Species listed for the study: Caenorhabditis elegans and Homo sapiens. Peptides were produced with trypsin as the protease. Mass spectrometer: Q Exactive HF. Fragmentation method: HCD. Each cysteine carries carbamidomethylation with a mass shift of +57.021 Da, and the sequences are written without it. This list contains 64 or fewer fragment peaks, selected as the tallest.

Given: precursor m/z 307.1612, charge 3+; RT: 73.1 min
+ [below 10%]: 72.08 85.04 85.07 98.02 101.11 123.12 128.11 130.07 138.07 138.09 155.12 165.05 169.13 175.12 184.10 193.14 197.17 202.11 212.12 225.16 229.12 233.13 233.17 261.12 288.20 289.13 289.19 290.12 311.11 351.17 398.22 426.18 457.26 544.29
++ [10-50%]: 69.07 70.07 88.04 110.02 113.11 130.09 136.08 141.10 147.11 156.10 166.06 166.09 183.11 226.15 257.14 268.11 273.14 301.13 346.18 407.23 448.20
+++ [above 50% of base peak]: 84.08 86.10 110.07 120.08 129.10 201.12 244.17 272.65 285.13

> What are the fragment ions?
y1 +K 147.11, y2 +P 244.17, y3 +Y 407.23, y4 +H 544.29, y4^2 272.65, y5^2 +F 346.18, b2 +DL 229.12, y1-18 129.10, y1-17 130.09, y2-18 226.15, a1 88.04, a2 201.12, internal YP-28 233.13, internal FH-28 257.14, internal YP 261.12, internal HY-28 273.14, internal FH 285.13, internal HY 301.13, internal LFH 398.22, internal FHY 448.20, imm(P) 70.07, imm(K-17) 84.08, imm(L/I) 86.10, imm(K) 101.11, imm(H) 110.07, imm(F) 120.08, imm(Y) 136.08

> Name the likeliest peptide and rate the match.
{"DLFHYPK": "very high"}

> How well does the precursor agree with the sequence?
The calculated m/z equals 307.1606; accordingly, the error equals +2.0 ppm.

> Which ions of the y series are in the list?
y1, y2, y3, y4 and y5.

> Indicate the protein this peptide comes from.
Kynureninase (kynu-1, Q18026, Caenorhabditis elegans), residues 57 to 63.

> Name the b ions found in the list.
b2.